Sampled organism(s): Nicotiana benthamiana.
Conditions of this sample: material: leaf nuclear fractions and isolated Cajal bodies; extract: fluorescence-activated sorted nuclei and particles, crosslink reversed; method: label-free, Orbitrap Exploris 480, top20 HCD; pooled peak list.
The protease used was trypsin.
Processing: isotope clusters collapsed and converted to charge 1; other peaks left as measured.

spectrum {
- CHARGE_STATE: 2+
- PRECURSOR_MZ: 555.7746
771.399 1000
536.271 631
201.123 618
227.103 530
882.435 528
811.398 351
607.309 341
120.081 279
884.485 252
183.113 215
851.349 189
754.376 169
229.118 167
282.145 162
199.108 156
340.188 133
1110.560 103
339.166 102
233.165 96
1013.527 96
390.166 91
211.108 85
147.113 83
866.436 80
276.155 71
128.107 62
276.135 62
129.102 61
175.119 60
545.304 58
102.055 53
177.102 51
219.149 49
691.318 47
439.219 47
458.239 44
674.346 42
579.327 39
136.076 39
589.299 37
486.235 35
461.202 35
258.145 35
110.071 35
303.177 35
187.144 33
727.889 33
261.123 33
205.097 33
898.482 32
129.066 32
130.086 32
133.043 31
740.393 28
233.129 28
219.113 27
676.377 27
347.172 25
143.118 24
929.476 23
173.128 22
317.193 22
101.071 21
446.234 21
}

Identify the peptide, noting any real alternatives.
* EVAGFAPYEK, almost certain, 99%

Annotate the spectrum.
101.071 -> internal-AG-CO, 102.055 -> a1, 120.081 -> Imm-F, 129.066 -> internal-AG, 129.102 -> y1-H2O, 130.086 -> y1-NH3, 136.076 -> Imm-Y, 147.113 -> y1, 177.102 -> internal-GF-CO, 201.123 -> a2, 205.097 -> internal-GF, 211.108 -> b2-H2O, 219.113 -> internal-FA, 229.118 -> b2, 233.129 -> internal-PY-CO, 258.145 -> y2-H2O, 261.123 -> internal-PY, 276.135 -> internal-AGF, 276.155 -> y2, 282.145 -> b3-H2O, 339.166 -> b4-H2O, 347.172 -> internal-AGFA, 390.166 -> internal-PYE, 439.219 -> y3, 461.202 -> internal-APYE, 486.235 -> b5-H2O, 536.271 -> y4, 589.299 -> y5-H2O, 607.309 -> y5, 754.376 -> y6, 811.398 -> y7, 882.435 -> y8

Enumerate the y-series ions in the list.
y1, y2, y3, y4, y5, y6, y7 and y8.

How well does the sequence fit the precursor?
The expected m/z is 555.7769, making the error -4.2 ppm.

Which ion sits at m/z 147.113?
The peak at m/z 147.113 is the ion y1, which here means the last residue (K), charge 1+.